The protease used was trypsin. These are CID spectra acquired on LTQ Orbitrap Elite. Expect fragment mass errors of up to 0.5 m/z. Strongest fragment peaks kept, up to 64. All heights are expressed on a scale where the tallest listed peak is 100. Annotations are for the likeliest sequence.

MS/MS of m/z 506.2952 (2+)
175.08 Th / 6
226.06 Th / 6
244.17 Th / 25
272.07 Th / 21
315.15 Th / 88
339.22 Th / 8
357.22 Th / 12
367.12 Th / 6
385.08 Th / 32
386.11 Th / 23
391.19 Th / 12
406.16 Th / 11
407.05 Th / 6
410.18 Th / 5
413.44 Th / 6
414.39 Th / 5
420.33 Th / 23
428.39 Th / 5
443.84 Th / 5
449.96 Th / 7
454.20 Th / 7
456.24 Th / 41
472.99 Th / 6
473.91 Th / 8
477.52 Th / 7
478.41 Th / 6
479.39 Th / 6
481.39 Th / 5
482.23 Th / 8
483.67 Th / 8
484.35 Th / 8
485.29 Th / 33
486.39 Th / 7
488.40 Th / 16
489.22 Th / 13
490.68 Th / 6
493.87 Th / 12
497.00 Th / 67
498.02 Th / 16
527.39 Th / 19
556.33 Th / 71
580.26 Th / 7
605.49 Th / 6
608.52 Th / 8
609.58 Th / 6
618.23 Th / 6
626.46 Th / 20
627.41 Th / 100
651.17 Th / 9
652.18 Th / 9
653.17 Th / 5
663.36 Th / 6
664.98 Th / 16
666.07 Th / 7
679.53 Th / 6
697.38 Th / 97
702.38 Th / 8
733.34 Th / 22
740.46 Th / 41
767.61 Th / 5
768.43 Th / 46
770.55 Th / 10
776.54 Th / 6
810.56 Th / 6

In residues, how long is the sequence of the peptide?
It has 11 residues.

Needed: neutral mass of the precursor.
The value is 1010.576 Da, the product of (m/z − 1.00728) and 2.

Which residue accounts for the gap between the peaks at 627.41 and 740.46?
The gap is 113.05, which matches leucine or isoleucine (L/I), residue mass 113.08.

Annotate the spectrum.
315.15 [y3 +APK]; 485.29 [y5 +VA]; 556.33 [y6 +A]; 627.41 [y7 +A]; 740.46 [y8 +L]; 420.33 [y9(2+) +V]; 272.07 [b3 +GDV]; 385.08 [b4 +L]; 456.24 [b5 +A]; 527.39 [b6 +A]; 626.46 [b7 +V]; 697.38 [b8 +A]; 768.43 [b9 +A]; 367.12 [b4-H2O]; 357.22 [a4]; 244.17 [y2 or a3]; 497.00 [precursor-H2O(2+)]; 486.39 [y5+i]

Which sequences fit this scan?
GDVLAAVAAPK
Estimated probability: 99%

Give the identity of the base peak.
The m/z 627.41 peak is y7, meaning the last 7 residues (AAVAAPK), charge 1+.

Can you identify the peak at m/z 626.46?
The ion b7 accounts for m/z 626.46: the first 7 residues (GDVLAAV), charge 1+.